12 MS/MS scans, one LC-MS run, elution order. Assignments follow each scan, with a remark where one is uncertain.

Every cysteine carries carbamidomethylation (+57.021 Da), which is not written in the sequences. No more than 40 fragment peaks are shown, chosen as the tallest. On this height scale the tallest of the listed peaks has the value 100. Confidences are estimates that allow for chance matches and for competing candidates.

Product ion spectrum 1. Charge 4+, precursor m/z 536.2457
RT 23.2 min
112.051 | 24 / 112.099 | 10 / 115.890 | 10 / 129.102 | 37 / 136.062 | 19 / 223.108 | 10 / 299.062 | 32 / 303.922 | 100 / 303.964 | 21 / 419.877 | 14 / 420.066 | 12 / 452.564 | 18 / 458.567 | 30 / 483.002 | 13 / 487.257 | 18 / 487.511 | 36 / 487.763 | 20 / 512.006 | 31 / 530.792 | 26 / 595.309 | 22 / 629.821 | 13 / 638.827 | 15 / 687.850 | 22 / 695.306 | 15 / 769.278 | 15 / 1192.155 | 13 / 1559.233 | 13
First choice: EAHSDDNPSEGDGAVKKEEK (low)
Fragment assignments: y_1-H2O = 129.102 | y_13 3+ = 458.567 | y_10 2+ = 530.792 | y_11 2+ = 595.309 | b_7 = 769.278 | y_12 2+ = 638.827 | y_12-H2O 2+ = 629.821

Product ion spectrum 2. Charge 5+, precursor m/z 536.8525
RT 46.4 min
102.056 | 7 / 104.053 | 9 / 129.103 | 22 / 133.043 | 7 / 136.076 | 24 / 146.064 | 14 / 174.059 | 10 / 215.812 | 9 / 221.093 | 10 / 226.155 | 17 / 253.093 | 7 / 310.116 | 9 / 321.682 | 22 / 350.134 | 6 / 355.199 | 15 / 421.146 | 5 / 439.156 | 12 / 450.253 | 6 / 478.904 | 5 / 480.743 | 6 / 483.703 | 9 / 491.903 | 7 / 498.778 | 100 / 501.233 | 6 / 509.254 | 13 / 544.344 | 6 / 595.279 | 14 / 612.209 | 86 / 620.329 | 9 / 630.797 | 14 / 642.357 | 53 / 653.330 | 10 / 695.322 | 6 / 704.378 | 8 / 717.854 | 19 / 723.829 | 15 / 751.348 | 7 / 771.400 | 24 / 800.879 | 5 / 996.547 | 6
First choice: LRDHHRHPECYVCTDCGINLK (low)
Fragment assignments: Imm-Y = 136.076 | y_1-H2O = 129.103 | y_6 = 704.378 | b_11 2+ = 751.348 | Imm-C(cam) = 133.043 | Imm-E = 102.056 | b_11 3+ = 501.233 | y_5 = 544.344 | b_12 2+ = 800.879

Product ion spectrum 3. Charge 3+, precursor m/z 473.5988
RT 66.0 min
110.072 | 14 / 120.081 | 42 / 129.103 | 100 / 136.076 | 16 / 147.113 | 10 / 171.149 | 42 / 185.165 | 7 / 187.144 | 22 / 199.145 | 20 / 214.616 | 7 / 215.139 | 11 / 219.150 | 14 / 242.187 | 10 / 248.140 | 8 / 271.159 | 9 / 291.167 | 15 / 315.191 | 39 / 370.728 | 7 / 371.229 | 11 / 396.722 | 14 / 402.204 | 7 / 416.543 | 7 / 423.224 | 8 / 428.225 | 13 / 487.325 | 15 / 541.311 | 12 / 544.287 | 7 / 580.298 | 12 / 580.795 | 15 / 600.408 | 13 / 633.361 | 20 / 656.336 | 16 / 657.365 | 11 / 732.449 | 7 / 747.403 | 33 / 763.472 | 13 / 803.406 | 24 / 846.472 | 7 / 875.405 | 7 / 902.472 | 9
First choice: LKQFVFDLHSGK (high)
Chemical formula: C67H103N17O17
From protein: Endoplasmic reticulum resident protein 44 (Erp44, Q9D1Q6)
Position in protein: 344-355
Fragment assignments: y_1-H2O = 129.103 | Imm-F = 120.081 | y_7 = 803.406 | y_6 = 656.336 | y_10-NH3 2+ = 580.795 | y_3 = 291.167 | Imm-H = 110.072 | y_4 = 428.225 | y_5 = 541.311 | y_10-H2O 2+ = 580.298 | y_1 = 147.113 | b_2 = 242.187 | y_5 2+ = 271.159 | y_8 = 902.472 | y_7 2+ = 402.204 | y_4 2+ = 214.616
Another precursor seems to contribute: RKSDGIYIINLK/3 at m/z 473.95, with y_4 = 487.325 | b_5 = 544.287 | y_5 = 600.408 | b_6 = 657.365 | y_6 = 763.472

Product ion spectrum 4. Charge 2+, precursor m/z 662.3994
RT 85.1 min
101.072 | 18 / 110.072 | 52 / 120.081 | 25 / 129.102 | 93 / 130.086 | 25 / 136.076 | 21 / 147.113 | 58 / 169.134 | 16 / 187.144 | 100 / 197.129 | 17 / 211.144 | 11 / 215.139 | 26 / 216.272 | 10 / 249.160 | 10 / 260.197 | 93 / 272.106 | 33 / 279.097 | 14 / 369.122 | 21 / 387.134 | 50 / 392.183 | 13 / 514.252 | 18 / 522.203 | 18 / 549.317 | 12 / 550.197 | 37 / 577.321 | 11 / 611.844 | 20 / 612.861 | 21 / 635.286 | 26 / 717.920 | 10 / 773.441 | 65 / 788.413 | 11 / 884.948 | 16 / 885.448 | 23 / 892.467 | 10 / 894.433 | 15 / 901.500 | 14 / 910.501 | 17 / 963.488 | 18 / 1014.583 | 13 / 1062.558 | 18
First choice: VPLLLEEQGVVK (high)
Chemical formula: C61H106N14O18
From protein: CTP synthase 2 (Ctps2, P70303)
Position in protein: 253-264
Fragment assignments: y_1-H2O = 129.102 | y_1 = 147.113 | y_1-NH3 = 130.086 | y_11 2+ = 612.861 | Imm-Q = 101.072 | b_2 = 197.129 | a_2 = 169.134 | y_8 = 901.500 | y_9 = 1014.583 | y_7 = 788.413

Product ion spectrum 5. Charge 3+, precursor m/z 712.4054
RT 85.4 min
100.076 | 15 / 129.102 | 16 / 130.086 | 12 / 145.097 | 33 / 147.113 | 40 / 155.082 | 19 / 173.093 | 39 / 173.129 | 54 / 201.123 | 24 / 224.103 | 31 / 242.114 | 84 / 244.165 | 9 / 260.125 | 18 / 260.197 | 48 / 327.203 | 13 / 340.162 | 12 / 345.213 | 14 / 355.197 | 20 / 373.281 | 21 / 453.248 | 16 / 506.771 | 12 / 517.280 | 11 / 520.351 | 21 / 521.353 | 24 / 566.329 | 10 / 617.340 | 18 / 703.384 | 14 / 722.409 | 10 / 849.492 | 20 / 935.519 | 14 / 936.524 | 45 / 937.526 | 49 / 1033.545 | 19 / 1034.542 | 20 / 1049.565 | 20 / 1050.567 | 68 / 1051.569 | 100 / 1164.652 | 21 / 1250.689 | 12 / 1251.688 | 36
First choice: RLYLSHNQLSEIPLNLPK (low)
Fragment assignments: b_16-H2O 2+ = 937.526 | y_1 = 147.113 | y_1-H2O = 129.102 | b_8 2+ = 506.771 | y_1-NH3 = 130.086 | y_2 = 244.165

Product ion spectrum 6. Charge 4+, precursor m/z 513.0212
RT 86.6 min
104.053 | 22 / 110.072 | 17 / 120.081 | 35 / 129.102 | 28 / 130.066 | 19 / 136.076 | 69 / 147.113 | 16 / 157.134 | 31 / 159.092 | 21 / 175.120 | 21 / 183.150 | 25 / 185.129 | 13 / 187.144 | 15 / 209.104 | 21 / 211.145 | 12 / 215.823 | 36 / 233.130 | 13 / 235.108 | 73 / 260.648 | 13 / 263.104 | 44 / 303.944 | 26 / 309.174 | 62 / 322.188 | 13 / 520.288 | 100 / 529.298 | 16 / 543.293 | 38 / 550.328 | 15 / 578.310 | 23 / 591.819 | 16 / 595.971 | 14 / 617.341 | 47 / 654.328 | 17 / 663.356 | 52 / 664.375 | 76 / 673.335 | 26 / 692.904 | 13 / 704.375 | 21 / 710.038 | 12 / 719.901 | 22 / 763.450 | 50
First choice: AHIKFPIDYPYSPPTFR (high)
Chemical formula: C100H141N23O24
From protein: Ubiquitin-conjugating enzyme E2 R2 (Ube2r2, Q6ZWZ2)
Position in protein: 60-76
Fragment assignments: y_4 = 520.288 | Imm-Y = 136.076 | y_5 2+ = 309.174 | y_5 = 617.341 | b_9 2+ = 543.293 | Imm-F = 120.081 | b_2 = 209.104 | y_6 = 704.375 | y_1 = 175.120 | Imm-H = 110.072 | b_10 2+ = 591.819 | b_3 = 322.188 | y_4 2+ = 260.648

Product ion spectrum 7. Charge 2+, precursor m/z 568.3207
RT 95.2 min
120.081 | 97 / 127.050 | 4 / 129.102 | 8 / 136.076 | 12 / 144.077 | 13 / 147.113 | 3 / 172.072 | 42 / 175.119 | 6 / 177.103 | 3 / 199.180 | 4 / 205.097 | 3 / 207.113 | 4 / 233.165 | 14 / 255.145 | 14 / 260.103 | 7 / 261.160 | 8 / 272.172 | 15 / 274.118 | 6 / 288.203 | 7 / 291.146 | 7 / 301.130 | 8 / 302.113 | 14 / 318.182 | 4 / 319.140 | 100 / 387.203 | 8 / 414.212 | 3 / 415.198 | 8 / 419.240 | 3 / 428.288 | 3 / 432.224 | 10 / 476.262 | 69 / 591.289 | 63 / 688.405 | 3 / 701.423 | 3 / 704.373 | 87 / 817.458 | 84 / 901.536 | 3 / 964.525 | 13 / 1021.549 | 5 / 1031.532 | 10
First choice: FSSLLQALEK (low)
Fragment assignments: Imm-F = 120.081 | y_1-H2O = 129.102 | a_2 = 207.113 | y_8 = 901.536 | y_1 = 147.113 | y_6 = 701.423

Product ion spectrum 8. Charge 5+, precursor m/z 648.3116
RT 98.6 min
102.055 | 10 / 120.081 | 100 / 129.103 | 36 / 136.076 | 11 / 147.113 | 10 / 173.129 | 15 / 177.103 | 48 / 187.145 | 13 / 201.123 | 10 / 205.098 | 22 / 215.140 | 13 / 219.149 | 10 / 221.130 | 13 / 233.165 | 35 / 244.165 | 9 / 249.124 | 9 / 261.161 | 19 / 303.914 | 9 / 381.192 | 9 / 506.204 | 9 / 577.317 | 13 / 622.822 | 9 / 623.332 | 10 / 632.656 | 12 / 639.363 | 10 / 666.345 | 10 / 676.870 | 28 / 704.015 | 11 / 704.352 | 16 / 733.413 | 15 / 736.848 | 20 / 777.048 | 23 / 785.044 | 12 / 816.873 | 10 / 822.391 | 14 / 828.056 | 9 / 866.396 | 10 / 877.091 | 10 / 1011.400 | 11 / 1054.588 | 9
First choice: GFGFVTFENEDVVEKVCEIHFHEINNK (fairly high)
Chemical formula: C146H213N37O45S
From protein: RNA-binding protein Musashi homolog 2 (Msi2, Q920Q6)
Position in protein: 152-178
Fragment assignments: Imm-F = 120.081 | a_2 = 177.103 | y_1-H2O = 129.103 | b_2 = 205.098 | y_2 = 261.161 | y_17 3+ 13C = 704.352 | y_19 3+ = 785.044 | y_15 3+ = 632.656 | y_17 3+ = 704.015 | y_21 3+ = 877.091 | y_1 = 147.113 | Imm-E = 102.055 | y_20 3+ = 828.056

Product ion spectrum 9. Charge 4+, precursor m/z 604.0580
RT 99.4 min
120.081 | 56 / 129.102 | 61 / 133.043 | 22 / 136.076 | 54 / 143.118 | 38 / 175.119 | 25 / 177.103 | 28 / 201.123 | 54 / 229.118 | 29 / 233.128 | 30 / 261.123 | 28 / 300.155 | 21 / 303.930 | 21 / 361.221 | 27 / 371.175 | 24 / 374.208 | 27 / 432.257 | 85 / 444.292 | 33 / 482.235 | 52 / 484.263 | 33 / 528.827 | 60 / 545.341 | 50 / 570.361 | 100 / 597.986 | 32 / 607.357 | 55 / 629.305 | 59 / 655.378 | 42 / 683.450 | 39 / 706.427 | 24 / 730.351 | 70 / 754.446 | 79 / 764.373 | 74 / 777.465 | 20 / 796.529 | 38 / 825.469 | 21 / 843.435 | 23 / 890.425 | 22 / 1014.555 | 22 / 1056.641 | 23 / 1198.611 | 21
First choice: DLAFKENQMKEYEELLASVR (fairly high)
Chemical formula: C106H169N27O35S
From protein: Protein POF1B (Pof1b, Q8K4L4)
Position in protein: 360-379
Fragment assignments: y_4 = 432.257 | Imm-F = 120.081 | a_2 = 201.123 | Imm-Y = 136.076 | y_5 = 545.341 | b_2 = 229.118 | y_3 = 361.221 | y_1 = 175.119 | b_3 = 300.155
Another precursor seems to contribute: CPLLKPWALTFSYGR/3 at m/z 603.66, with b_3 = 371.175 | y_4 = 482.235 | y_5 = 629.305 | y_6 = 730.351 | y_7 = 843.435

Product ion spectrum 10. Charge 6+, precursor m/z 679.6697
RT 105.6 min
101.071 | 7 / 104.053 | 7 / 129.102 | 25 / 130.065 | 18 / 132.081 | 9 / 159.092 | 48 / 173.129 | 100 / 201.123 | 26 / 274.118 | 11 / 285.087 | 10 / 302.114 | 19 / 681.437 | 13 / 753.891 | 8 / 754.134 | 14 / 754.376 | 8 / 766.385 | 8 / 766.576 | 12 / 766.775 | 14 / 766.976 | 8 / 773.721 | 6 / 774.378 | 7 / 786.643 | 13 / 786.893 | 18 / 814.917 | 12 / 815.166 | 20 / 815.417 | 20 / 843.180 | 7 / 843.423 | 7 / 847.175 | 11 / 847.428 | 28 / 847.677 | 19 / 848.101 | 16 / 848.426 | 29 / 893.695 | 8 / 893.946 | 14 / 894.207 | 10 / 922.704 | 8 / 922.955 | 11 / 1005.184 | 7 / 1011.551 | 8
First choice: TVWDWELMNDIKPIWQRPSKEVEEDEYKAFYK (low)
Fragment assignments: a_2 = 173.129 | Imm-W = 159.092 | b_2 = 201.123 | y_1-H2O = 129.102 | y_20 3+ = 848.101 | Imm-Q = 101.071 | Imm-M = 104.053

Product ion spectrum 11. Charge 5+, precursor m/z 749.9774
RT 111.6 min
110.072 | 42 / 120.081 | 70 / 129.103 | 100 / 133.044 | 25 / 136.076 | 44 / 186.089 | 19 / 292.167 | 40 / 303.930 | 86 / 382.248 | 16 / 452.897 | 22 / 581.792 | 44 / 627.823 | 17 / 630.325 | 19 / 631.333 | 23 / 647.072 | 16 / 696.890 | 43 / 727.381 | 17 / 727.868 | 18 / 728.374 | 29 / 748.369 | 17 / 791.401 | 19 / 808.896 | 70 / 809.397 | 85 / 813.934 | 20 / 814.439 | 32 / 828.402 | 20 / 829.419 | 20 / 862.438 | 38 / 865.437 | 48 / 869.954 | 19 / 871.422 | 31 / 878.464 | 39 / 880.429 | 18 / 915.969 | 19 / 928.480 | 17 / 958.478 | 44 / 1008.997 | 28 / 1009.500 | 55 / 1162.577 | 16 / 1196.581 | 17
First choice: YKAADEEKINPPPYLTCESFPHAVDHILQHLL (fairly high)
Chemical formula: C171H257N43O50S
From protein: Haloacid dehalogenase-like hydrolase domain-containing protein 2 (Hdhd2, Q3UGR5)
Position in protein: 228-259
Fragment assignments: b_14 2+ 13C = 809.397 | b_14 2+ = 808.896 | Imm-F = 120.081 | y_17 2+ 13C = 1009.500 | b_15 2+ = 865.437 | Imm-Y = 136.076 | y_16 2+ = 958.478 | b_10 2+ = 581.792 | y_12 2+ = 696.890 | Imm-H = 110.072 | b_2 = 292.167 | y_15 2+ = 878.464 | y_14 2+ 13C = 814.439 | y_17 2+ = 1008.997 | Imm-C(cam) = 133.044 | b_12 3+ = 452.897 | y_14 2+ = 813.934 | b_16 2+ = 915.969 | b_11 2+ = 630.325 | y_15-NH3 2+ = 869.954 | b_13 2+ = 727.381 | b_10 = 1162.577 | y_3 = 382.248

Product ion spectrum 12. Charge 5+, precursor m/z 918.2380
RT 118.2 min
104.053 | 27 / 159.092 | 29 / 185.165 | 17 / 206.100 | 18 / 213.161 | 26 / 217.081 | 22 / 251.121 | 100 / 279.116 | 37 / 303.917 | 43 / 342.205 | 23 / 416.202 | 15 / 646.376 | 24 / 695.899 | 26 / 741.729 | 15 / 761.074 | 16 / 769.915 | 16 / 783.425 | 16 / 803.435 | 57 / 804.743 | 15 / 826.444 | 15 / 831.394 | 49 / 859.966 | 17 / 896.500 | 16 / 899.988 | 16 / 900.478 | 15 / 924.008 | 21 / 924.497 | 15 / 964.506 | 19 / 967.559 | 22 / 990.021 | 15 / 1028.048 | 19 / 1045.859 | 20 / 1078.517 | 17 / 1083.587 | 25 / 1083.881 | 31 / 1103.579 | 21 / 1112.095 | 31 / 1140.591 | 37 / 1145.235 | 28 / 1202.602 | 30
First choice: MFSEADACELWIDEKEQWLNNMQIPEKLEDLEVIQHR (low)
Fragment assignments: a_2 = 251.121 | y_13 2+ = 803.435 | b_2 = 279.116 | Imm-W = 159.092 | y_27 3+ = 1145.235 | Imm-M = 104.053 | internal-LEV = 342.205 | y_18 2+ = 1103.579 | y_15 2+ = 924.008 | y_14 2+ = 859.966

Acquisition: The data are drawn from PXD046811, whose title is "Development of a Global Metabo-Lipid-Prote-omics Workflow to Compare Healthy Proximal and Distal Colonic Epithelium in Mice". The sample material stems from Mus musculus. Recorded for this sample: genotype: wild type; health: healthy. Digested with trypsin. Run on Q Exactive HF-X, fragmented with HCD.